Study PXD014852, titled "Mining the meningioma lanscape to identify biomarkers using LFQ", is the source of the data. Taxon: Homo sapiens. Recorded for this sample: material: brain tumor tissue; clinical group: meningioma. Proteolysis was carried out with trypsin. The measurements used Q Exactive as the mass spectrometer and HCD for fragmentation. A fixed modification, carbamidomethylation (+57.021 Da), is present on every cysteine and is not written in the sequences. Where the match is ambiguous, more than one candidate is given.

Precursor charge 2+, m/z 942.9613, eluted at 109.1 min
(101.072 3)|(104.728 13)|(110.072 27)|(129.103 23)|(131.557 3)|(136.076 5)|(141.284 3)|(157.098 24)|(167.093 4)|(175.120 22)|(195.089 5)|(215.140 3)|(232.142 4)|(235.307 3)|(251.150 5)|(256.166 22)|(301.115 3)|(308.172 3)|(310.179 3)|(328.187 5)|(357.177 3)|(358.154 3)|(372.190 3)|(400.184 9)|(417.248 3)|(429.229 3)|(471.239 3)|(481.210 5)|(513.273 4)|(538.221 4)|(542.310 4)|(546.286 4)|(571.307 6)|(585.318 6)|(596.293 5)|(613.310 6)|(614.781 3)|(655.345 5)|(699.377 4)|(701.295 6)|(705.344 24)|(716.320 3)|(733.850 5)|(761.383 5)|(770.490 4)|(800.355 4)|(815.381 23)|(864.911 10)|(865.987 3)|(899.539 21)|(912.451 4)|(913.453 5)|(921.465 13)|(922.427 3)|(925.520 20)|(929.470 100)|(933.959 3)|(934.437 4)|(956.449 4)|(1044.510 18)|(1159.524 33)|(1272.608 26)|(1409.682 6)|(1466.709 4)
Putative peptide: (carb)-IVYGHLDDPASQEIER, probability 85%
Matched intensity: 71%
Cleavages seen: 12 of 15
Protein's organism: Homo sapiens
Measured neutral mass: 1883.908 Da
Annotation: immonium Q = 101.07, immonium H = 110.07, a(1) = 129.10, immonium Y = 136.08, b(1) = 157.10, int. GH-CO = 167.09, y(1) = 175.12, int. GH = 195.09, int. HL = 251.15, b(2) = 256.17, int. GHL = 308.17, int. YGH = 358.15, y(3) = 417.25, int. YGHL = 471.24, y(4) = 546.29, a(5) = 585.32, b(5) = 613.31, y(12) 2+ = 705.34, y(13) 2+ = 733.85, y(6) = 761.38, y(14) 2+ = 815.38, y(15) 2+ = 864.91, y(8)-NH3 = 912.45, y(8) = 929.47, precursor-H2O 2+ = 933.96, precursor-NH3 2+ = 934.44, b(8) = 956.45, y(9) = 1044.51, y(10) = 1159.52, y(11) = 1272.61, y(12) = 1409.68, y(13) = 1466.71